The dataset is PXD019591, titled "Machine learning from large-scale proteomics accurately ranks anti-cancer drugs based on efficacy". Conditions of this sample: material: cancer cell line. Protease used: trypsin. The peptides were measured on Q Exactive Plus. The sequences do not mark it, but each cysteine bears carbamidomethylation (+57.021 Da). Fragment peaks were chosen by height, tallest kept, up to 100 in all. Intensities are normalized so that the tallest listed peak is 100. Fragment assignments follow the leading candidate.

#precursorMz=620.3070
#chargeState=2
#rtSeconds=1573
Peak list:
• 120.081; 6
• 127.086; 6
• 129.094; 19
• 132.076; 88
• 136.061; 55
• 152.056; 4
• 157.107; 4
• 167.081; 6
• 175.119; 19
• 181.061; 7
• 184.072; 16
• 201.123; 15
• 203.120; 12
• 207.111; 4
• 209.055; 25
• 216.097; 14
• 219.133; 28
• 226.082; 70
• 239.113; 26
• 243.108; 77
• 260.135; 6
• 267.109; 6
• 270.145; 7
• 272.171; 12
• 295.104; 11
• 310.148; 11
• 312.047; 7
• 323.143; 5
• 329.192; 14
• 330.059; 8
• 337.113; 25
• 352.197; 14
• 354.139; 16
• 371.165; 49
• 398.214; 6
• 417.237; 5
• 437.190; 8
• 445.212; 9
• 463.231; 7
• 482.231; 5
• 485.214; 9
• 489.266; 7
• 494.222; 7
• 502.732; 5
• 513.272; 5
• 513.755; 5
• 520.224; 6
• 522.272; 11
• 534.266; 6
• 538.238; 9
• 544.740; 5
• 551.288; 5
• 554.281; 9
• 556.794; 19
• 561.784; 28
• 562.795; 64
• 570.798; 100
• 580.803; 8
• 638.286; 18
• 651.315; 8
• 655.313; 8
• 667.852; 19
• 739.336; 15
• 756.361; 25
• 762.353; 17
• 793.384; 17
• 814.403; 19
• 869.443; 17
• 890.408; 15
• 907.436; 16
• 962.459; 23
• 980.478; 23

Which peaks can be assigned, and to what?
219.133 [y2 +TV]; 655.313 [y6]; 756.361 [y7 +T]; 869.443 [y8 +I]; 243.108 [b2 +NQ]; 371.165 [b3 +Q]; 907.436 [b8]; 201.123 [y2-H2O]; 638.286 [y6-NH3]; 739.336 [y7-NH3]; 980.478 [y9-NH3]; 554.281 [y10-H2O(2+)]; 226.082 [b2-NH3]; 354.139 [b3-NH3]; 890.408 [b8-NH3]; 445.212 [b8-H2O(2+)]; 502.732 [b9-NH3(2+)]; 310.148 [THA internal]; 323.143 [HAN internal]; 352.197 [ITH internal]; 437.190 [HANN internal]

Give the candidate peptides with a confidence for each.
NQQITHANNTV
Estimated probability: 99%
Could also be: none in contention

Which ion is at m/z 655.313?
The ion y6 accounts for m/z 655.313: the last 6 residues (HANNTV), charge 1+.

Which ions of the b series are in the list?
b2, b3 and b8.

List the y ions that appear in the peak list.
y2, y6, y7 and y8.